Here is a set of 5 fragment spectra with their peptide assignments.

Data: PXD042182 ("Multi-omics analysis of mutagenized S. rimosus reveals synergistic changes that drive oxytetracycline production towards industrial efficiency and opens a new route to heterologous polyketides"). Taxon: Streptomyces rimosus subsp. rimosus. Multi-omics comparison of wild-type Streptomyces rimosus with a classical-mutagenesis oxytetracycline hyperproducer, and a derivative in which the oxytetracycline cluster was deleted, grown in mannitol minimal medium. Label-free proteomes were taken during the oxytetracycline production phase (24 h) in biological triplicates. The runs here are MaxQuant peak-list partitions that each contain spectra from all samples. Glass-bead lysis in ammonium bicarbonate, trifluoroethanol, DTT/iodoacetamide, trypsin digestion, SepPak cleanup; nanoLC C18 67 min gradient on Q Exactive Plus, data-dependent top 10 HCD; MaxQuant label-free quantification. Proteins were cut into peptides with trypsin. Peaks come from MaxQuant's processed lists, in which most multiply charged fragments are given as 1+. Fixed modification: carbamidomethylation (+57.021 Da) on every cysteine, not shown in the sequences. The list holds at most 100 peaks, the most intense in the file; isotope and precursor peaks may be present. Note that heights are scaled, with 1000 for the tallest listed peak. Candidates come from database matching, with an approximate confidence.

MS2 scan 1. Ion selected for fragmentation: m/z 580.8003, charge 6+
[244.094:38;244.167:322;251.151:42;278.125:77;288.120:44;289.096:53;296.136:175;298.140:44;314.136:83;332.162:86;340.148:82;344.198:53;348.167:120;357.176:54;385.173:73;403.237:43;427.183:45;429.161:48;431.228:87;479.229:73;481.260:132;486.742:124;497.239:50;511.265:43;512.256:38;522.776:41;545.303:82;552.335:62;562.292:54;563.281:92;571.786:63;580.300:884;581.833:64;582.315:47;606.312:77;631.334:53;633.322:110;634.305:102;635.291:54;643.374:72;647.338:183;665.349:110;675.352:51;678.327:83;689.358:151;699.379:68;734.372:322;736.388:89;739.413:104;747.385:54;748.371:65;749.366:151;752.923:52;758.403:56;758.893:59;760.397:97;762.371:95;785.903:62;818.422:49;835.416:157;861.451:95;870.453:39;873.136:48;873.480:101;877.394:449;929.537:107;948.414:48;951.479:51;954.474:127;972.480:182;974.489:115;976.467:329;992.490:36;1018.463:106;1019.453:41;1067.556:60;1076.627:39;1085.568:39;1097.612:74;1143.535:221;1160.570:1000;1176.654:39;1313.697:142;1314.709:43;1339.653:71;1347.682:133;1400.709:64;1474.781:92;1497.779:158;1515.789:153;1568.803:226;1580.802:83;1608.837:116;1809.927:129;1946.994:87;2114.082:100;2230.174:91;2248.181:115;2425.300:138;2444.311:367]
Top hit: QDLSAHPDTAPVTGLRPAHPAYVIHTSGSTGTPK 0.90
Bonds covered: 13 of 33 | Measured neutral mass: 3478.758 Da
Peak assignments: y2+ = 244.167, y7+ = 647.338, y8+ = 734.372, y9+ = 835.416, y10+ = 972.480, y10++ = 486.742, y11+ = 1085.568, y13+ = 1347.682, y15+ = 1515.789, y15++ = 758.403, y22+ = 2248.181, y24+ = 2444.311, b2+ = 244.094, b3+ = 357.176, b7+ = 749.366, y10-H2O+ = 954.474, y11-H2O+ = 1067.556, y13-H2O++ = 665.349, y14-H2O+ = 1400.709, y15-H2O+ = 1497.779, y16-NH3++ = 818.422, y22-H2O+ = 2230.174, y29-NH3++ = 1474.781, b3-NH3+ = 340.148, b4-NH3+ = 427.183, b5-H2O+ = 497.239, b6-H2O+ = 634.305, b9-NH3+ = 948.414, b10-H2O+ = 1018.463, b10-NH3+ = 1019.453, b17-NH3++ = 870.453, b18-H2O+ = 1809.927, b19-H2O+ = 1946.994, b19-NH3++ = 974.489, int(SAH-H2O) = 278.125, int(DTA) = 288.120, int(SAH) = 296.136, int(PDT) = 314.136, int(PAY) = 332.162, int(PDTA) = 385.173, int(PAYV) = 431.228

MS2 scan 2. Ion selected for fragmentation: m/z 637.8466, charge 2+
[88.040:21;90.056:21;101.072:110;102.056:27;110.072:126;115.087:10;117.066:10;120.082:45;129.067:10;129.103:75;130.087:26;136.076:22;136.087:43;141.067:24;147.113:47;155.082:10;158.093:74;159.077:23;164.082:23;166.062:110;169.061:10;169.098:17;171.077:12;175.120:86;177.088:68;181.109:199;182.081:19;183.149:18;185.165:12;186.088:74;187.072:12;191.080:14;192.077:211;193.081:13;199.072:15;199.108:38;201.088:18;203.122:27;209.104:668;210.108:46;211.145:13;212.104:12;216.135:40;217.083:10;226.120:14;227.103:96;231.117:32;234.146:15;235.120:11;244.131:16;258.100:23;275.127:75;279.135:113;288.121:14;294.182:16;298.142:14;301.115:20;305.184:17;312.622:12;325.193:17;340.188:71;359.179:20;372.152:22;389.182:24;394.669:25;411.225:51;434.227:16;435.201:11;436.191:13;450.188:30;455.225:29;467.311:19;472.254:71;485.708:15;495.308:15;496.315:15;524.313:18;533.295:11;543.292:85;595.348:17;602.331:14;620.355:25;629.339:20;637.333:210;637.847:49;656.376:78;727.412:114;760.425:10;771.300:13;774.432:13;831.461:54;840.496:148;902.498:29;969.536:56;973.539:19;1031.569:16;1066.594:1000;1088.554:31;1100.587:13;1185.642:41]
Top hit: AHPELALAPAER 0.99
Bonds covered: 9 of 11 | Measured neutral mass: 1273.679 Da
Peak assignments: y1+ = 175.120, y4+ = 472.254, y5+ = 543.292, y6+ = 656.376, y7+ = 727.412, y8+ = 840.496, y9+ = 969.536, y10+ = 1066.594, y11++ = 602.331, b2+ = 209.104, b4+ = 435.201, b11+ = 1100.587, y1-NH3+ = 158.093, y4-NH3+ = 455.225, y11-H2O+ = 1185.642, a2+ = 181.109, prec-NH3++ = 629.339, prec++ = 637.847, int(AP) = 169.098, int(PE-CO) = 199.108, int(AE) = 201.088, int(PE) = 227.103, int(HP) = 235.120, int(PAE) = 298.142, int(PEL) = 340.188, int(PELA) = 411.225, int(PELAL) = 524.313, int(PELALA) = 595.348, imm E = 102.056, imm H = 110.072, b2+ 13C = 210.108

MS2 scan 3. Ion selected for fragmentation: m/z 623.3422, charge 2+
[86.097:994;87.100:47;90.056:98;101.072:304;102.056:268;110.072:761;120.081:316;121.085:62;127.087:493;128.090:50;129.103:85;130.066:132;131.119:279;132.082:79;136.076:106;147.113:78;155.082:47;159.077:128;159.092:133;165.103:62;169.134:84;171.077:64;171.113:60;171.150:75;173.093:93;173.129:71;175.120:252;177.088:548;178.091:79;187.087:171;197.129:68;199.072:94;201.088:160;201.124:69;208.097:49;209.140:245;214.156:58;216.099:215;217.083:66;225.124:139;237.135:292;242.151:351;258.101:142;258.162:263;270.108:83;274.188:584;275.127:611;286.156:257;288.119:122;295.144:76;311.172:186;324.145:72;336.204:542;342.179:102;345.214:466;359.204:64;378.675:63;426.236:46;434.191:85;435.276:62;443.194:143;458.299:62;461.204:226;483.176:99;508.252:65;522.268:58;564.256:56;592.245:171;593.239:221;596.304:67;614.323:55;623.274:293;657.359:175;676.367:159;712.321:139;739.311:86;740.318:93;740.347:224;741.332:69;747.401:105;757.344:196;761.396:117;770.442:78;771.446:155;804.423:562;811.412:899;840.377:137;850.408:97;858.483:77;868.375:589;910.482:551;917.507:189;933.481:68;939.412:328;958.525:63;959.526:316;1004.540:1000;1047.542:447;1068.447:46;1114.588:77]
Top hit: IQSLGASVTDVR 0.99
Bonds covered: 8 of 11 | Measured neutral mass: 1244.670 Da
Peak assignments: y1+ = 175.120, y2+ = 274.188, y6+ = 676.367, y7+ = 747.401, y8+ = 804.423, y9+ = 917.507, y10+ = 1004.540, b2+ = 242.151, b7+ = 657.359, y11-H2O+ = 1114.588, b2-NH3+ = 225.124, b3-H2O+ = 311.172, a2+ = 214.156, int(GAS) = 216.099, imm L/I = 86.097, imm Q = 101.072, imm L/I 13C = 87.100

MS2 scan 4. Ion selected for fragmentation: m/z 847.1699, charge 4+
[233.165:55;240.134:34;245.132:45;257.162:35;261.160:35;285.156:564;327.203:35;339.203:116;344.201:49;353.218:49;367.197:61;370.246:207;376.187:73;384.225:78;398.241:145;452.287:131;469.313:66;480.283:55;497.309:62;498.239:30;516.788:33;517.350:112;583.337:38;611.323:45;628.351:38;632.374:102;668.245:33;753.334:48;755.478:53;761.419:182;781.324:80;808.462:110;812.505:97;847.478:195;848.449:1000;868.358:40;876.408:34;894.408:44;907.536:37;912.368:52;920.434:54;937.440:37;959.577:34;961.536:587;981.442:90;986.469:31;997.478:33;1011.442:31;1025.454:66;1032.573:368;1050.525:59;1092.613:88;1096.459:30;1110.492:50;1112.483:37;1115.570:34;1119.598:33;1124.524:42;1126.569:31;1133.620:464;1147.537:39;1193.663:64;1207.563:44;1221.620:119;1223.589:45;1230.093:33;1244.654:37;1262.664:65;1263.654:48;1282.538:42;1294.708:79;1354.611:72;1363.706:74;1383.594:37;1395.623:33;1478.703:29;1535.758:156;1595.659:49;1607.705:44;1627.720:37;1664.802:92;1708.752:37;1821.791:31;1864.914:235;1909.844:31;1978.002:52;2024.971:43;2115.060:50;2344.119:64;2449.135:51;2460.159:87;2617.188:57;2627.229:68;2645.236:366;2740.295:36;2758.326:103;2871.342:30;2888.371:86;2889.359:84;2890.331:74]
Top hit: LGNLVMLWDDNHISIEGDTETAISEDTIKR 0.99
Bonds covered: 20 of 29 | Measured neutral mass: 3384.650 Da
Peak assignments: y4+ = 517.350, y5+ = 632.374, y6+ = 761.419, y8+ = 961.536, y9+ = 1032.573, y9++ = 516.788, y10+ = 1133.620, y11+ = 1262.664, y12+ = 1363.706, y14+ = 1535.758, y15+ = 1664.802, y17+ = 1864.914, y18+ = 1978.002, y19+ = 2115.060, y21+ = 2344.119, y22++ = 1230.093, y23+ = 2645.236, y24+ = 2758.326, b3+ = 285.156, b4+ = 398.241, b5+ = 497.309, b6+ = 628.351, y11-H2O+ = 1244.654, y23-H2O+ = 2627.229, y24-H2O+ = 2740.295, y25-H2O+ = 2871.342, b5-NH3+ = 480.283, b6-NH3+ = 611.323, a3+ = 257.162, a4+ = 370.246, a5+ = 469.313, int(ML) = 245.132, int(NLV) = 327.203, int(LVM) = 344.201, int(GNLV) = 384.225

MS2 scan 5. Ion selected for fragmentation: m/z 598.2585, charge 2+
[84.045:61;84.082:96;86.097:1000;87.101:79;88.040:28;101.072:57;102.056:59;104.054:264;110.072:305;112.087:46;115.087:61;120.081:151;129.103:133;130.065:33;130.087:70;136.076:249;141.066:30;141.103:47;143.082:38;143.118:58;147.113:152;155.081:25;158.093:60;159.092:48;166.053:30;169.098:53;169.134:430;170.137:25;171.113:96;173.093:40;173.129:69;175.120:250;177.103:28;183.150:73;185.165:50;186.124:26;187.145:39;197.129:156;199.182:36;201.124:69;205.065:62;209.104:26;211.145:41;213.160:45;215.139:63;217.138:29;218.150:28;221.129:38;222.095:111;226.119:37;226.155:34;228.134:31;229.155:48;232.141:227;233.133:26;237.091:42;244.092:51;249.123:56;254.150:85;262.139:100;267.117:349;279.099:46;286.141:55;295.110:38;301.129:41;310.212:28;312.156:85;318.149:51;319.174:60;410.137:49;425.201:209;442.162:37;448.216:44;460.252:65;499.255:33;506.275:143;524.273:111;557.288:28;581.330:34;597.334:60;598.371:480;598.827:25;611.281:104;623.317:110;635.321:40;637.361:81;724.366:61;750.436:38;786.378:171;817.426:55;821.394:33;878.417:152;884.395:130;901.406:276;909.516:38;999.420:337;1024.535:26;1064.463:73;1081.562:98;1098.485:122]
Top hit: MYDYYLDGR 0.99
Bonds covered: 7 of 8 | Measured neutral mass: 1194.502 Da
Peak assignments: y1+ = 175.120, y2+ = 232.141, y4+ = 460.252, y5+ = 623.317, y5++ = 312.156, y6+ = 786.378, y7+ = 901.406, y8+ = 1064.463, b2+ = 295.110, b3+ = 410.137, y1-NH3+ = 158.093, a2+ = 267.117, int(LDG) = 286.141, int(YDY) = 442.162, imm L/I = 86.097, imm D = 88.040, imm M = 104.054, imm R-NH3 = 112.087, imm Y = 136.076, imm L/I 13C = 87.101